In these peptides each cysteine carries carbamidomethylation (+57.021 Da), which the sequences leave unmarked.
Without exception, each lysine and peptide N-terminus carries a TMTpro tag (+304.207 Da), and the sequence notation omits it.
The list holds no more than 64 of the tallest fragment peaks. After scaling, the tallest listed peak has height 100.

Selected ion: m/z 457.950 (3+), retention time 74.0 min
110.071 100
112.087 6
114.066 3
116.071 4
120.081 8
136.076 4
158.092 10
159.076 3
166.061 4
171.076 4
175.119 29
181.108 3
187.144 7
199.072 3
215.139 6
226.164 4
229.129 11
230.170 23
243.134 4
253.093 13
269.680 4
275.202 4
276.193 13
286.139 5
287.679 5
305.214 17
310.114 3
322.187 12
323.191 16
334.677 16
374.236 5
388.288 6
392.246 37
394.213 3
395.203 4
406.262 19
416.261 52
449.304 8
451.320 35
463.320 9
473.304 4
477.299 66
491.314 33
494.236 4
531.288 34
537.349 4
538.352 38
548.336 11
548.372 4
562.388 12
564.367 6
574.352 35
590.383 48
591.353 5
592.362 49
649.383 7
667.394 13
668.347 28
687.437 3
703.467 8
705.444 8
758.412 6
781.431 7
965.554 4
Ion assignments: 451.320 -> y1, 226.164 -> y1 2+, 538.352 -> y2, 269.680 -> y2 2+, 667.394 -> y3, 392.246 -> b1, 491.314 -> b2, 592.362 -> b3, 705.444 -> b4, 649.383 -> y3-H2O, 473.304 -> b2-H2O, 574.352 -> b3-H2O, 687.437 -> b4-H2O, 463.320 -> a2, 564.367 -> a3, 305.214 -> cleaved tag
Best match: SVTLESK, 99%
PTMs: only the fixed ones; Theoretical neutral mass: 1370.8266 Da; Share of listed intensity explained: 32%; Residues the ladder does not order: none

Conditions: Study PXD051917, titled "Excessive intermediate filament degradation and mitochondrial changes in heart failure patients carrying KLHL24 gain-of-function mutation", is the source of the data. The sample is from Homo sapiens. Protease: trypsin. Instrument: Orbitrap Exploris 480; fragmentation: HCD.